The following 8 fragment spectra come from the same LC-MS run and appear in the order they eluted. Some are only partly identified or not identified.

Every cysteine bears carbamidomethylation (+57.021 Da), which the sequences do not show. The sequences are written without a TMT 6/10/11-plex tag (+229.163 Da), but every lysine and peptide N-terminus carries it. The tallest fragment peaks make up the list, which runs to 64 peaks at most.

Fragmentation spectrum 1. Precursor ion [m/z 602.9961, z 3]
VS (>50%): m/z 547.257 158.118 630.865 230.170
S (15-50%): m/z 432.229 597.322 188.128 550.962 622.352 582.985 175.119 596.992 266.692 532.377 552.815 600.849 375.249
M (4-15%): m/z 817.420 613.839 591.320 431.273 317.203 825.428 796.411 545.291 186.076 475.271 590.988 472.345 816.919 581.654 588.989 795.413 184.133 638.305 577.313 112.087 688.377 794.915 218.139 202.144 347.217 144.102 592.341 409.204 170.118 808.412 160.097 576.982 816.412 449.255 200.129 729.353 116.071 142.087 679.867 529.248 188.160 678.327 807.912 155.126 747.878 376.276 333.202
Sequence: SDDNRESLEKR 99%
Interpreted peaks: 175.119: y_1 +R, 532.377: y_2 +K, 266.692: y_2++, 431.273: y_5++ +SLE, 630.865: y_8++ +NRE, 688.377: y_9++ +D, 317.203: b_1 +S, 432.229: b_2 +D, 547.257: b_3 +D, 409.204: b_5++ +NR, 638.305: b_9++, 622.352: y_8-NH3++, 679.867: y_9-NH3++, 529.248: b_3-H2O, 596.992: precursor-H2O+++, 597.322: precursor-NH3+++, 112.087: immonium R-NH3, 230.170: tag ion

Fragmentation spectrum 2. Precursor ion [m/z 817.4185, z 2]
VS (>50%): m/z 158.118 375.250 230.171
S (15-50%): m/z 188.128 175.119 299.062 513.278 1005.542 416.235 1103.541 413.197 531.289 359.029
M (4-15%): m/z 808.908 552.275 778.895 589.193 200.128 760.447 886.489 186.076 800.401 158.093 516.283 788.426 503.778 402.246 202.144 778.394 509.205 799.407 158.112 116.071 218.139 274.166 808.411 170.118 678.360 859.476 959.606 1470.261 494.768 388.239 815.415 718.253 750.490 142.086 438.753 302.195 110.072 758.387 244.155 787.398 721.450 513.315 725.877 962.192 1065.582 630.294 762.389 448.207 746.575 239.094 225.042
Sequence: unassigned

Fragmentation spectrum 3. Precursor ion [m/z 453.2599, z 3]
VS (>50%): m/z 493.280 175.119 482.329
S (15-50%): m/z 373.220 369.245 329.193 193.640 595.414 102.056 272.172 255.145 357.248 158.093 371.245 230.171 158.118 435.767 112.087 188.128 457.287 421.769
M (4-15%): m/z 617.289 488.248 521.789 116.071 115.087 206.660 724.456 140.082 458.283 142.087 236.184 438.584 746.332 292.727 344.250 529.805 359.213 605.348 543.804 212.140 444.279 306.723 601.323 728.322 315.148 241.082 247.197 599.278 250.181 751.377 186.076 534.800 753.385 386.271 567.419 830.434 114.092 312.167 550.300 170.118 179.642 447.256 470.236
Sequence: RDELELTPR 30%
Interpreted peaks: 175.119: y_1 +R, 272.172: y_2 +P, 373.220: y_3 +T, 386.271: b_1 +R, 193.640: b_1++, 493.280: b_6++, 543.804: b_7++ +T, 158.093: y_1-NH3, 255.145: y_2-NH3, 534.800: b_7-H2O++, 447.256: precursor-H2O+++, 102.056: immonium E, 112.087: immonium R-NH3, 230.171: tag ion

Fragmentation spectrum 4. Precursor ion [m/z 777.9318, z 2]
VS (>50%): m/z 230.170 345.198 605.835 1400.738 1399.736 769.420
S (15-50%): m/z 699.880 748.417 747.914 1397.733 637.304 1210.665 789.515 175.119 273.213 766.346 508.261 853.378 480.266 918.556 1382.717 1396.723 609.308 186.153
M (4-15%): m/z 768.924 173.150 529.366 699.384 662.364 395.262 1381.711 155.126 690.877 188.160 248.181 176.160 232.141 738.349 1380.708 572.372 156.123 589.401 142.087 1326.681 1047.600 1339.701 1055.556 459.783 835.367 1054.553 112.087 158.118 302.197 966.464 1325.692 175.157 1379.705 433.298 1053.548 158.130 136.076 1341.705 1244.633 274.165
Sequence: DYEESIKGR 99%
Interpreted peaks: 175.119: y_1 +R, 232.141: y_2 +G, 589.401: y_3 +K, 789.515: y_5 +SI, 395.262: y_5++, 918.556: y_6 +E, 459.783: y_6++, 1047.600: y_7 +E, 1210.665: y_8 +Y, 605.835: y_8++, 345.198: b_1 +D, 508.261: b_2 +Y, 637.304: b_3 +E, 766.346: b_4 +E, 853.378: b_5 +S, 966.464: b_6 +I, 662.364: b_7++ +K, 690.877: b_8++ +G, 572.372: y_3-NH3, 835.367: b_5-H2O, 480.266: a_2, 609.308: a_3, 738.349: a_4, 768.924: precursor-H2O++, 769.420: precursor-NH3++, 112.087: immonium R-NH3, 136.076: immonium Y, 230.170: tag ion

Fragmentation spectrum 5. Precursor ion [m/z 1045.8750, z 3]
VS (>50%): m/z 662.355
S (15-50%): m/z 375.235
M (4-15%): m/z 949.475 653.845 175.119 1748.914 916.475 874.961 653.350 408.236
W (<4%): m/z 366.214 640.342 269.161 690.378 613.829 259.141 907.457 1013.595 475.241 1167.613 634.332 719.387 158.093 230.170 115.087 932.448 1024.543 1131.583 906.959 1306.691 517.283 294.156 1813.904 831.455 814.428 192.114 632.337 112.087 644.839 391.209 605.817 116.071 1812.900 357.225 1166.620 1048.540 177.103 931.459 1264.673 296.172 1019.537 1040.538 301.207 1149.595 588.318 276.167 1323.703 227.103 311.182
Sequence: ASEASRPIM(ox)AQNPVDPPGRPEVTDVTR 90%
Interpreted peaks: 175.119: y_1 +R, 276.167: y_2 +T, 375.235: y_3 +V, 690.378: y_6 +VTD, 916.475: y_8 +PE, 613.829: y_11++ +PGR, 1323.703: y_12 +P, 662.355: y_12++, 301.207: b_1 +A, 517.283: b_3 +SE, 588.318: b_4 +A, 831.455: b_6 +SR, 1812.900: b_15, 906.959: b_15++, 158.093: y_1-NH3, 259.141: y_2-NH3, 357.225: y_3-H2O, 653.350: y_12-H2O++, 653.845: y_12-NH3++, 814.428: b_6-NH3, 1748.914: b_15-CH4SO, 1024.543: precursor-CH4SO+++, 227.103: PE internal, 311.182: PGR internal, 408.236: PPGR internal, 634.332: PPGRPE internal, 112.087: immonium R-NH3, 230.170: tag ion, 907.457: b_15++ iso1, 1813.904: b_15 iso1

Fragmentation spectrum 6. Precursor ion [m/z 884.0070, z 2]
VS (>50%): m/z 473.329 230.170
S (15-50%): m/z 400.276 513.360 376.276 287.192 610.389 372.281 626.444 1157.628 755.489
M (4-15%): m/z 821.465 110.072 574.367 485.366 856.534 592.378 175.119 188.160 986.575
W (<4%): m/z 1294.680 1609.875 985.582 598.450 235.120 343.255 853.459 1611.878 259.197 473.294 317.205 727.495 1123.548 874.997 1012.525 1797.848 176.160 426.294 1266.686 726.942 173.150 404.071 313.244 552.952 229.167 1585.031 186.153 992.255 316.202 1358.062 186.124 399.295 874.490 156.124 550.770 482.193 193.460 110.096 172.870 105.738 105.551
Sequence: GIIIETEGDHPK 99%
Interpreted peaks: 376.276: y_1 +K, 473.329: y_2 +P, 610.389: y_3 +H, 1012.525: y_7, 287.192: b_1 +G, 400.276: b_2 +I, 513.360: b_3 +I, 626.444: b_4 +I, 755.489: b_5 +E, 856.534: b_6 +T, 985.582: b_7 +E, 1157.628: b_9 +GD, 1294.680: b_10 +H, 592.378: y_3-H2O, 259.197: a_1, 372.281: a_2, 485.366: a_3, 598.450: a_4, 727.495: a_5, 1266.686: a_10, 874.997: precursor-H2O++, 235.120: HP internal, 110.072: immonium H, 230.170: tag ion

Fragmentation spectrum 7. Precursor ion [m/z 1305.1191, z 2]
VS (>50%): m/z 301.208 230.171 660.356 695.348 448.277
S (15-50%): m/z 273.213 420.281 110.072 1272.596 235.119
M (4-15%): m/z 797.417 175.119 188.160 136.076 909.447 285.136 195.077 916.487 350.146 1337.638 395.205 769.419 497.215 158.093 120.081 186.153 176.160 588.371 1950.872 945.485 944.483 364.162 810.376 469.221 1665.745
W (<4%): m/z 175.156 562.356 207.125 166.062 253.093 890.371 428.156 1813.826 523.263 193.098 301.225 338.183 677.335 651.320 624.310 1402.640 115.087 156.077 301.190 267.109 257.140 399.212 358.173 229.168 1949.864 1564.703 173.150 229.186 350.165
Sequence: AFPDHFTYEPHEVDATQGYR 99%
Interpreted peaks: 175.119: y_1 +R, 338.183: y_2 +Y, 395.205: y_3 +G, 523.263: y_4 +Q, 624.310: y_5 +T, 695.348: y_6 +A, 810.376: y_7 +D, 909.447: y_8 +V, 1272.596: y_11 +PHE, 1564.703: y_13 +YE, 1665.745: y_14 +T, 1949.864: y_16 +HF, 301.208: b_1 +A, 448.277: b_2 +F, 660.356: b_4 +PD, 797.417: b_5 +H, 944.483: b_6 +F, 1337.638: b_9 +TYE, 158.093: y_1-NH3, 677.335: y_6-H2O, 273.213: a_1, 420.281: a_2, 769.419: a_5, 916.487: a_6, 207.125: PH-CO internal, 235.119: PH internal, 253.093: DH internal, 257.140: HF-CO internal, 267.109: HE internal, 285.136: HF internal, 350.146: PDH internal, 358.173: ATQG internal, 364.162: EPH internal, 497.215: FPDH internal, 110.072: immonium H, 120.081: immonium F, 136.076: immonium Y, 230.171: tag ion, 945.485: b_6 iso1

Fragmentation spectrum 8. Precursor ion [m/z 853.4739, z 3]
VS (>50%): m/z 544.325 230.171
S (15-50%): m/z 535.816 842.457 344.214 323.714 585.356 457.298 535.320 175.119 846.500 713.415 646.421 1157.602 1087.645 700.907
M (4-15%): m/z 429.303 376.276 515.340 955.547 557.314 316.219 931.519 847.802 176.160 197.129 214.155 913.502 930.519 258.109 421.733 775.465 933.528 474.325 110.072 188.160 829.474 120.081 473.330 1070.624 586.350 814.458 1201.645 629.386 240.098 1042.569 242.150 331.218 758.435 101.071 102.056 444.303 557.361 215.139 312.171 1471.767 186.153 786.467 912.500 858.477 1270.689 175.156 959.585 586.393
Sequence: unknown

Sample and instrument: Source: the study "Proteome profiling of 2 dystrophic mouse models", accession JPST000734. Species: Mus musculus. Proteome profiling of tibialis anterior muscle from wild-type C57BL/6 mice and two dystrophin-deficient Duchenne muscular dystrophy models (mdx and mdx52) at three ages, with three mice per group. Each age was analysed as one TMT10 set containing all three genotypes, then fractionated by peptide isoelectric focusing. The sample: strain: C57BL/6 background; material: tibialis anterior muscle; health: mixed: healthy and Duchenne muscular dystrophy models; time: 16 weeks of age; multiplexed genotypes: wild type, mdx, mdx52 (3 mice each); fraction: IEF fraction 62. Protease: trypsin. Instrument = Q Exactive; fragmentation = HCD.